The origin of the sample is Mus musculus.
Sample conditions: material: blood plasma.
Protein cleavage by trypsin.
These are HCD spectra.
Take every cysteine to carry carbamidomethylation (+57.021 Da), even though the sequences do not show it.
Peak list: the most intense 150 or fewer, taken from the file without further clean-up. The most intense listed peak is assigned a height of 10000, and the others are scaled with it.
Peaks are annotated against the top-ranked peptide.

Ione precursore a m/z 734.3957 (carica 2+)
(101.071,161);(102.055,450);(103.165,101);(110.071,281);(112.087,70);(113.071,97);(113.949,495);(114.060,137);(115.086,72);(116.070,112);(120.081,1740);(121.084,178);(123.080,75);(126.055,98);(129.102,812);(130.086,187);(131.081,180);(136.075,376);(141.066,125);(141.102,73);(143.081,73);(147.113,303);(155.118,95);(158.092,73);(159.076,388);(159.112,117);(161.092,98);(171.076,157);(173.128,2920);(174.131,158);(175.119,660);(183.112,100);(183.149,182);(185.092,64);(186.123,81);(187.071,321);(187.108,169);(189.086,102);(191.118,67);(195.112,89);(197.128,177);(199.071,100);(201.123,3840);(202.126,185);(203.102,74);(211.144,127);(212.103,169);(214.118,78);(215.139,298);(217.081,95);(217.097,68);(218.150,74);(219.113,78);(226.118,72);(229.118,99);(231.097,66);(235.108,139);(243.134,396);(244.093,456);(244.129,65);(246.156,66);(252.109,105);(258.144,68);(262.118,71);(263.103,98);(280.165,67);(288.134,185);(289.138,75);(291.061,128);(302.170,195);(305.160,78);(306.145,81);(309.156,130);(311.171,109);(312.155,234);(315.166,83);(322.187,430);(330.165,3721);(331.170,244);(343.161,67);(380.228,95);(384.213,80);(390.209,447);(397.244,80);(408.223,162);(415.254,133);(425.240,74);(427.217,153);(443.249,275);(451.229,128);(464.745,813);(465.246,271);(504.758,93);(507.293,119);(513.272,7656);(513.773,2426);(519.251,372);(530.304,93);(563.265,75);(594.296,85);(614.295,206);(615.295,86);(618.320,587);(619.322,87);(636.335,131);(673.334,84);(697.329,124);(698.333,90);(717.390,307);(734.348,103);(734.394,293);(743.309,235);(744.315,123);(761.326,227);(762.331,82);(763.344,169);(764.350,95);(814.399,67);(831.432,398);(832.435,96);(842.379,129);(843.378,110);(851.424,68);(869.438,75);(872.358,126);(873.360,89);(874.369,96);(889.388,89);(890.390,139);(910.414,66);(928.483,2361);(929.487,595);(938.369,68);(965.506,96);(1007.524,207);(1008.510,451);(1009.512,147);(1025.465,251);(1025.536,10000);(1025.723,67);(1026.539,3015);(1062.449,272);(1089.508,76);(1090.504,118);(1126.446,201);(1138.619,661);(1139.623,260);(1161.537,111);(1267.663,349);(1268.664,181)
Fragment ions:
102.06 immonium E
112.09 immonium R-NH3
131.08 int. SA-CO
141.07 int. SA-H2O
158.09 y1-NH3+
159.08 int. SA
173.13 a2+
174.13 a2+ isotope
175.12 y1+
183.11 b2-H2O+
183.15 int. LP-CO
186.12 int. NV-CO
187.07 int. EG
195.11 int. PP
201.12 b2+
202.13 b2+ isotope
211.14 int. LP
212.10 int. PN
214.12 int. NV
215.14 int. LE-CO
229.12 int. VE
243.13 int. LE
246.16 y2+
302.17 a3+
309.16 int. PPN
311.17 int. PNV
312.16 b3-H2O+
330.17 b3+
331.17 b3+ isotope
390.21 y4+
408.22 int. PPNV
415.25 a4+
425.24 b4-H2O+
443.25 b4+
464.75 y9++
465.25 y9++ isotope
504.76 y10-NH3++
507.29 int. PPNVV
513.27 y10++
513.77 y10++ isotope
519.25 y5+
618.32 y6+
619.32 y6+ isotope
636.34 int. PPNVVE
717.39 y7+
734.39 precursor++
814.40 y8-NH3+
831.43 y8+
832.44 y8+ isotope
928.48 y9+
929.49 y9+ isotope
1007.52 y10-H2O+
1008.51 y10-NH3+
1009.51 y10-NH3+ isotope
1025.54 y10+
1026.54 y10+ isotope
1138.62 y11+
1139.62 y11+ isotope
1267.66 y12+
1268.66 y12+ isotope
Peptide call: SLELPPNVVEGSAR (0.99)
Mods: none
Chemical formula: C63H106N18O22
Cleavages seen: 11 of 13
Protein's organism: Mus musculus
Measured neutral mass: 1466.777 Da
Specificity: one end was not made by the enzyme
Residues whose order the peaks leave open: S1-L2, G11-S12